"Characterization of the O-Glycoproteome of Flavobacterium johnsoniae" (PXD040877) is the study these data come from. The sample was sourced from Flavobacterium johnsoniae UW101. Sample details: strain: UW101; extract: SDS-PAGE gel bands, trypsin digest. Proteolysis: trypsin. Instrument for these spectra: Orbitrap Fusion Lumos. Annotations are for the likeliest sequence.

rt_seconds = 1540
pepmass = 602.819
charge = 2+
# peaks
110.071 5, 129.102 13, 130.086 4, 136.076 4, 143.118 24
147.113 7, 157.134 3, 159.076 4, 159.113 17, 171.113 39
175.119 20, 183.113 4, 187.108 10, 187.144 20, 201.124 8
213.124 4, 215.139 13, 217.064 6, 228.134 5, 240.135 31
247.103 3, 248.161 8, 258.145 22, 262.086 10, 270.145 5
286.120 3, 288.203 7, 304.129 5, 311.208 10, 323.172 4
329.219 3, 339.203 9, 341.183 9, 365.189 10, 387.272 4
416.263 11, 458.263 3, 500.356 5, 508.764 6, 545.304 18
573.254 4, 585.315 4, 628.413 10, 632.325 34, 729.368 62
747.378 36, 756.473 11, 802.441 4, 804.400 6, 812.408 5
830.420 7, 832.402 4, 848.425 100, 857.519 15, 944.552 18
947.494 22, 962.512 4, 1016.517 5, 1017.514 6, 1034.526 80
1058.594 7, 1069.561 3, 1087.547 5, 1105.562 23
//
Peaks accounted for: 175.119 [y1+ +R], 288.203 [y2+ +I], 416.263 [y3+ +Q], 545.304 [y4+ +E], 747.378 [y5+ +W(ox)], 848.425 [y6+ +T], 947.494 [y7+ +V], 1034.526 [y8+ +S], 1105.562 [y9+ +A], 171.113 [b2+ +VA], 258.145 [b3+ +S], 458.263 [b5+ +VT], 729.368 [y5-H2O+], 365.189 [y5-H2O++], 830.420 [y6-H2O+], 1016.517 [y8-H2O+], 508.764 [y8-H2O++], 1087.547 [y9-H2O+], 240.135 [b3-H2O+], 339.203 [b4-H2O+], 143.118 [a2+], 159.076 [int AS], 159.113 [int SV-CO], 183.113 [int VT-H2O], 187.108 [int SV], 201.124 [int VT], 286.120 [int TW(ox)-H2O], 304.129 [int TW(ox)], 1017.514 [y8-H2O+ iso1]
ID: VASVTW(ox)EQIR (0.90)
Elemental formula: C53H85N15O17 | Calculated mass: 1203.6248 Da | Bond coverage: 9 of 9 | From protein: Large ribosomal subunit protein uL11 (rplK, A5FIK2) | Location: 97-106 | Taxon: Flavobacterium johnsoniae